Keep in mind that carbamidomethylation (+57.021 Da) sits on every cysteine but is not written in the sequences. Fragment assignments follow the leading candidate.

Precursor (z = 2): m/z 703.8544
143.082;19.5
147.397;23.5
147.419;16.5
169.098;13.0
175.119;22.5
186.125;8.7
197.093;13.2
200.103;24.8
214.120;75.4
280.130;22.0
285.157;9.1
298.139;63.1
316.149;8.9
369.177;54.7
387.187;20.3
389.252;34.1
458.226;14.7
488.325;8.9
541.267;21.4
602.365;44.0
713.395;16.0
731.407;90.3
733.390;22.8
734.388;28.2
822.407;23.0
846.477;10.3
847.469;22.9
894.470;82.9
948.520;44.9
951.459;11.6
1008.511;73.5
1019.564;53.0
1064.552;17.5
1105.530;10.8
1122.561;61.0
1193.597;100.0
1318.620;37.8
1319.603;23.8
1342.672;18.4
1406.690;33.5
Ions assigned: 175.119 -> y1+ +R, 389.252 -> y3+ +TL, 488.325 -> y4+ +V, 602.365 -> y5+ +N, 731.407 -> y6+ +E, 894.470 -> y7+ +Y, 1008.511 -> y8+ +N, 1122.561 -> y9+ +N, 1193.597 -> y10+ +A, 214.120 -> b2+ +VN, 285.157 -> b3+ +A, 713.395 -> y6-H2O+, 1105.530 -> y9-NH3+, 197.093 -> b2-NH3+, 186.125 -> a2+
Candidates, best first:
1) VNANNYENVTLR: 99%
Modifications: none
Formula: C59H95N19O21
Precursor mass error: -0.5 ppm
Intensity explained: 50%
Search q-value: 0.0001
From protein: Inositol polyphosphate 5-phosphatase K-like isoform X1 (LOC113498844, A0A7E5W2C2)
Position in protein: 274-285
Organism: Trichoplusia ni
Measured neutral mass: 1405.694 Da
Order taken from the database: V1-N2, T10-L11

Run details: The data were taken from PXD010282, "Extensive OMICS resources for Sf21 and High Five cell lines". The study covers Spodoptera frugiperda and Trichoplusia ni. Conditions of this sample: strain: High Five; material: cells; extract: tryptic peptides, high pH reversed-phase prefractionated; method: MaxQuant Andromeda peak list, HCD FTMS. The digestion used trypsin. Note that fragments of known charge are reported as if singly charged.